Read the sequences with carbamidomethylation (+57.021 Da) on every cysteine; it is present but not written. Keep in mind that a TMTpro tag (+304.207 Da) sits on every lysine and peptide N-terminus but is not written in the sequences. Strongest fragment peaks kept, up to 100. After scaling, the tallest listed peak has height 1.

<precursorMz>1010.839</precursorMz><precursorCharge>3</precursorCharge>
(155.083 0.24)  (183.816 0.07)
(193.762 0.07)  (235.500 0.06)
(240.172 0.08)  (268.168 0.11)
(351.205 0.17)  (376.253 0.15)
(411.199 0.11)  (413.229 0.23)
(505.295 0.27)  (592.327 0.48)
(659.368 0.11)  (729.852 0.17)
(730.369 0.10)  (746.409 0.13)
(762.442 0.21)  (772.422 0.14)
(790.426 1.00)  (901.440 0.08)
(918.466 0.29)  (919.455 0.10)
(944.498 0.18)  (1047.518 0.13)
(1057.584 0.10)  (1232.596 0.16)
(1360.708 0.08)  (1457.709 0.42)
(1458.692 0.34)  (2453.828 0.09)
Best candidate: AESPTPGLTQGTEPGAGQEGAMFVHTR
Probability correct: 90%
PTMs: only the fixed ones
Chemical formula: C123[13C]7H205N35[15N]2O44S
Calculated monoisotopic mass: 3029.4837 Da
Share of listed intensity explained: 72%
Cleavages seen: 12 of 26
Species: Mus musculus
Precursor neutral mass: 3029.495 Da
Order not shown by the fragments: P4-T5, P6-G7, T9-E13, P14-A16, G17-Q18, G20-M22, F23-V24, H25-R27
Peak identities:
- internal PG, 155.083
- internal PGL, 268.168
- b1, 376.253
- internal PGAGQ, 411.199
- y3, 413.229
- b2, 505.295
- b3, 592.327
- y5, 659.368
- b5-18, 772.422
- b5, 790.426
- y8-17, 901.440
- y8, 918.466
- b7, 944.498
- y9, 1047.518
- b8, 1057.584
- y11, 1232.596
- y14, 1457.709

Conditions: Origin (species): Mus musculus. Sample details: material: medial prefrontal cortex. Digestion enzyme: trypsin. Mass spectrometer: Orbitrap Fusion Lumos.